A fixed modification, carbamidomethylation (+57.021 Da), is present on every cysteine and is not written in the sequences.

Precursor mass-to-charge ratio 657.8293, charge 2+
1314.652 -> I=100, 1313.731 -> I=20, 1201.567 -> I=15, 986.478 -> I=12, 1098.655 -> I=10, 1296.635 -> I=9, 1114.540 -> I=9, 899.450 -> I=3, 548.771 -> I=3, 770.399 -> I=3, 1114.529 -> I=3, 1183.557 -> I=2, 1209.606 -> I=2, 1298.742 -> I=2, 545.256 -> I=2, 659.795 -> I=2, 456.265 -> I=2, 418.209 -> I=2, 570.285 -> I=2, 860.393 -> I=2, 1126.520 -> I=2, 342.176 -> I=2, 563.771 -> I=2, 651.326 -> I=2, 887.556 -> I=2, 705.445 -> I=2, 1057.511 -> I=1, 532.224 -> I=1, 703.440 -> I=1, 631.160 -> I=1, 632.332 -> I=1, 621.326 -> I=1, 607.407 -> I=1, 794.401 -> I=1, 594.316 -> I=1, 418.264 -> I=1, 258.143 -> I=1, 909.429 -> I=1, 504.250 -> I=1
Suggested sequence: ISGASEK[Lactyl]DIVHS
ID confidence: 0.90
Precursor mass error: -1.7 ppm
Intensity explained: 70%
Bond coverage: 10 of 11
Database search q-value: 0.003
Specificity: one end was not made by the enzyme
Fragment annotation:
ion	m/z
b3	258.143
y3	342.176
int SEK[Lactyl]D	532.224
b6	545.256
y10-H2O 2+	548.771
y5	570.285
y6	770.399
b8	860.393
y7	899.450
y8	986.478
y9	1057.511
y10	1114.540
y11-H2O	1183.557
y11	1201.567
b11	1209.606
precursor	1314.652

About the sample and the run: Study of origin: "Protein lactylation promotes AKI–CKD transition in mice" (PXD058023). Origin (species): Mus musculus. The sample: material: kidney. Peptides were produced with trypsin as the protease. MS used: timsTOF Pro. These are deconvoluted peaks, so an ion of higher charge, the precursor included, can appear at its 1+ m/z.